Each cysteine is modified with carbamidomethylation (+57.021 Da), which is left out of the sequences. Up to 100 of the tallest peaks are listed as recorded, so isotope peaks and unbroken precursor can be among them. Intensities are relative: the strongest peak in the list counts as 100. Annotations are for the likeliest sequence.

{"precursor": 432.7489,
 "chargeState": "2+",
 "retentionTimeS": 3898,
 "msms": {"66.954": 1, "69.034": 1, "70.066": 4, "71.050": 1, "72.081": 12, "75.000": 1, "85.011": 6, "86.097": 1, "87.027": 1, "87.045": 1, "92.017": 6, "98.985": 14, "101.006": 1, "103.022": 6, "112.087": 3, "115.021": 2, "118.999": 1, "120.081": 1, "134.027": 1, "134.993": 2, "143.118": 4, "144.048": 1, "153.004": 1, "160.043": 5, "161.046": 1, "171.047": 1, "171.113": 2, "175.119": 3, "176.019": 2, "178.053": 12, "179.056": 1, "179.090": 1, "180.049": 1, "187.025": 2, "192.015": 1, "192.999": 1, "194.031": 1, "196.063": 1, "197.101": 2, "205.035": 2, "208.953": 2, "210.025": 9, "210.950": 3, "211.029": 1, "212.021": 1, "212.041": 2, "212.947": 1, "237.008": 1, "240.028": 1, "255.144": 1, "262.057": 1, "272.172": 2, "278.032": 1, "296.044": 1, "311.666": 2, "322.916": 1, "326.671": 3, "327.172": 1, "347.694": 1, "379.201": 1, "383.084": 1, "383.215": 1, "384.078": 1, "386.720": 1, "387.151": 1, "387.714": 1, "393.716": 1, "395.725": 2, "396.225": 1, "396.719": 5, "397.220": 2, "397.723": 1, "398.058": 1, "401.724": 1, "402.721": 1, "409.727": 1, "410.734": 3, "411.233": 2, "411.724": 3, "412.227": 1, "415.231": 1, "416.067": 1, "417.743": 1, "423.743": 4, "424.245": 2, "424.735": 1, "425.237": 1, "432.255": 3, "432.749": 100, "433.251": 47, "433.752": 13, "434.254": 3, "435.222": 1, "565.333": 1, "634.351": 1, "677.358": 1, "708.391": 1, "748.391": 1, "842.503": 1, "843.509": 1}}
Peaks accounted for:
m/z 175.119: y1
m/z 272.172: y2
m/z 255.144: y2-NH3
m/z 423.743: p-H2O 2+
m/z 432.749: p 2+
m/z 70.066: imm. P
m/z 86.097: imm. L/I
m/z 112.087: imm. R-NH3
m/z 424.245: p-H2O 2+ isotope
m/z 433.251: p 2+ isotope
m/z 433.752: p 2+ 2nd isotope
m/z 434.254: p 2+ 3rd isotope
Possible peptides: {"KYTSLPR": "leaning, 75%"}

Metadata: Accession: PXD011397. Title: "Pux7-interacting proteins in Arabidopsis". The sample comes from Arabidopsis thaliana. The sample: material: seedlings; medium: liquid GM medium; extract: GFP-Trap pull-down eluate. The digesting enzyme was trypsin. Note that the data were acquired on Q Exactive with HCD fragmentation.